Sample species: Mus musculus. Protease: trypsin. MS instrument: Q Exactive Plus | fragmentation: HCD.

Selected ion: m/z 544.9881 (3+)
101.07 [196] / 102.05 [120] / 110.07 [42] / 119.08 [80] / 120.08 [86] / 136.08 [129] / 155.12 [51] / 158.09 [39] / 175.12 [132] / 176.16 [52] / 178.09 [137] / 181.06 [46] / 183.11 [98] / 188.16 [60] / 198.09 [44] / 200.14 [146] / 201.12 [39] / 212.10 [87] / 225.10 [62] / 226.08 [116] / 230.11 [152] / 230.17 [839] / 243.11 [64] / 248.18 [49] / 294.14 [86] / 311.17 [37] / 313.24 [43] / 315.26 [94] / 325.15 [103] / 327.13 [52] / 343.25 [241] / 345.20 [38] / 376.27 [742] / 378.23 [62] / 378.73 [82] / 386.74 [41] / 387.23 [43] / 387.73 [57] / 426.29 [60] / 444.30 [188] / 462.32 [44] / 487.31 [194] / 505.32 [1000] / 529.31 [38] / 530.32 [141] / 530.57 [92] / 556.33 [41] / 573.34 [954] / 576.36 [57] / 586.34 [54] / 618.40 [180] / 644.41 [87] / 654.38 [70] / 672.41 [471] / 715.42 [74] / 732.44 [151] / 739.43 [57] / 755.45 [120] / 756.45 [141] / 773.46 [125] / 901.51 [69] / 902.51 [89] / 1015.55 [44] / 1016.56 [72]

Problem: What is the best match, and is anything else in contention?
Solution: [TMT6plex]-LTEVTQNIEK[TMT6plex] (very strong)

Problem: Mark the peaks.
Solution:
mz,ion
101.07,Q immonium
102.05,E immonium
183.11,internal-VT-18
201.12,internal-VT
212.10,internal-TQ-18
230.11,internal-TQ
230.17,intact tag
243.11,internal-QN
315.26,a1
343.25,b1
376.27,y1
426.29,b2-18
444.30,b2
487.31,y2-18
505.32,y2
573.34,b3
618.40,y3
644.41,a4
672.41,b4
715.42,y4-17
732.44,y4
755.45,b5-18
773.46,b5
901.51,b6
1015.55,b7

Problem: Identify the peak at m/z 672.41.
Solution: The ion b4 gives the peak at m/z 672.41; it corresponds to the first 4 residues (LTEV), charge 1+.

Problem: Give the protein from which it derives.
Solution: Formin-binding protein 1 (Fnbp1, Q80TY0), residues 457 to 466.

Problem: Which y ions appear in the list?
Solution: y1, y2, y3 and y4.

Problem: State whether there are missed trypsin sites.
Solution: Zero missed sites.